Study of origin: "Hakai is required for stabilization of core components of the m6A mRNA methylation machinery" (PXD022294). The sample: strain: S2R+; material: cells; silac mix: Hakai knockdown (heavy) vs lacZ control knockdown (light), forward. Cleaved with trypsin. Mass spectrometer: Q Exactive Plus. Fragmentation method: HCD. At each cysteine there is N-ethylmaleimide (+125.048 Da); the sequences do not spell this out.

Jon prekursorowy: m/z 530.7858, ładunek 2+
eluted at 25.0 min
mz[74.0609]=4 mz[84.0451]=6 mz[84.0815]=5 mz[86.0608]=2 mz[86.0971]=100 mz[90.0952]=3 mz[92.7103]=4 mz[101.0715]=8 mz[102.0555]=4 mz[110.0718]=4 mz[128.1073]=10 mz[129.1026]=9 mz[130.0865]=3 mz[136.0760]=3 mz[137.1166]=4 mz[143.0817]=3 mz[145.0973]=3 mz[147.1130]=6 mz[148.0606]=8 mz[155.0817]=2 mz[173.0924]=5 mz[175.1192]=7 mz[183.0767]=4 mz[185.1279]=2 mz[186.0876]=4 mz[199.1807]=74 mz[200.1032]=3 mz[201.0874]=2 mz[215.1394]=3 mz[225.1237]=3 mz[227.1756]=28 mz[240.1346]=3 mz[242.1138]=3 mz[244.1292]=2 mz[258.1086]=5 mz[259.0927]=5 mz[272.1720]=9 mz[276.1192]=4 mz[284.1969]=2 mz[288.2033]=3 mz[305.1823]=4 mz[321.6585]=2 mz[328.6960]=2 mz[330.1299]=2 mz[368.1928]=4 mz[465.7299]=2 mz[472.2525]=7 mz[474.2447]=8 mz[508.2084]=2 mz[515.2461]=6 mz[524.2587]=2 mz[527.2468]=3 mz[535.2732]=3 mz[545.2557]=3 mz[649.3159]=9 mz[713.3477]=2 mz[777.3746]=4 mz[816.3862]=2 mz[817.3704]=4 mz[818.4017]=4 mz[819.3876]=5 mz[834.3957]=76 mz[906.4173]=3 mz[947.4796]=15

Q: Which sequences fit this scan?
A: ILGQNTEGTK
Confidence in the match: 99%

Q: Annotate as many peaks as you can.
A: 147.1130: y1; 305.1823: y3; 535.2732: y5; 649.3159: y6; 777.3746: y7; 834.3957: y8; 947.4796: y9; 474.2447: y9 2+; 227.1756: b2; 284.1969: b3; 129.1026: y1-H2O; 130.0865: y1-NH3; 816.3862: y8-H2O; 817.3704: y8-NH3; 465.7299: y9-NH3 2+; 199.1807: a2; 186.0876: int(GQ); 74.0609: Imm-T; 84.0451: Imm-E-H2O; 84.0815: Imm-K-NH3; 86.0971: Imm-L/I; 101.0715: Imm-Q; 102.0555: Imm-E

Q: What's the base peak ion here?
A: The peak at m/z 86.0971 comes from Imm-L/I, that is, the immonium ion of leucine or isoleucine.

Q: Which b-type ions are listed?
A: b2 and b3.

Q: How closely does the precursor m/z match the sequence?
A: The theoretical m/z is 530.7853, which gives an error of +1.0 ppm.